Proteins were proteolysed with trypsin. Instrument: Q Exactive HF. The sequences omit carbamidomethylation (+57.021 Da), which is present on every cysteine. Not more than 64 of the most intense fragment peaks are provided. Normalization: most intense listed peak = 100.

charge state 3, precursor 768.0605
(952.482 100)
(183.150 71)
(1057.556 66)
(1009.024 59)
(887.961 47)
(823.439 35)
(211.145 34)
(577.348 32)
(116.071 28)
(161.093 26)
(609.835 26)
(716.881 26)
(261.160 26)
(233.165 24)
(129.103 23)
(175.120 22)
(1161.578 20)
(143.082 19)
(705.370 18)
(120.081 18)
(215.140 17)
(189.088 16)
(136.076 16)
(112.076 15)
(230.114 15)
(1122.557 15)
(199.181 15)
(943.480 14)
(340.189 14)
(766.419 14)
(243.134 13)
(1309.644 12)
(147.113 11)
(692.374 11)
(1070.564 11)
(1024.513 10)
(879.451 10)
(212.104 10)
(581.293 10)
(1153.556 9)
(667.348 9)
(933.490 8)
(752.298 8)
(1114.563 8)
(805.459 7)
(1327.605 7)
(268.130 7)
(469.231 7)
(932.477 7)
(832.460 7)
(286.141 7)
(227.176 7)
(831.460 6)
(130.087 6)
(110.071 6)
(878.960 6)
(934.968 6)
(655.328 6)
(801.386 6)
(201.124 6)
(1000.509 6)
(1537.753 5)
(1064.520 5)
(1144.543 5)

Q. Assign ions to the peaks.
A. 175.12 is y1 +R, 577.35 is y5, 692.37 is y6 +D, 805.46 is y7 +I, 609.84 is y10^2 +REQ, 667.35 is y11^2 +D, 716.88 is y12^2 +V, 766.42 is y13^2 +V, 823.44 is y14^2 +N, 887.96 is y15^2 +E, 952.48 is y16^2 +E, 1009.02 is y17^2 +L, 1057.56 is y18^2 +P, 705.37 is y18^3, 189.09 is b2 +ST, 286.14 is b3 +P, 878.96 is y15-H2O^2, 879.45 is y15-NH3^2, 943.48 is y16-H2O^2, 1000.51 is y17-NH3^2, 268.13 is b3-H2O, 161.09 is a2, 143.08 is AA internal, 183.15 is PL-CO internal, 211.15 is PL internal, 215.14 is LE-CO internal, 233.17 is FL-CO internal, 243.13 is LE internal, 261.16 is FL internal, 340.19 is PLE internal, 469.23 is PLEE internal, 120.08 is imm. F

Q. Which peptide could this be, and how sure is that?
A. STPLEENVVDREQIDFLAAR [99%]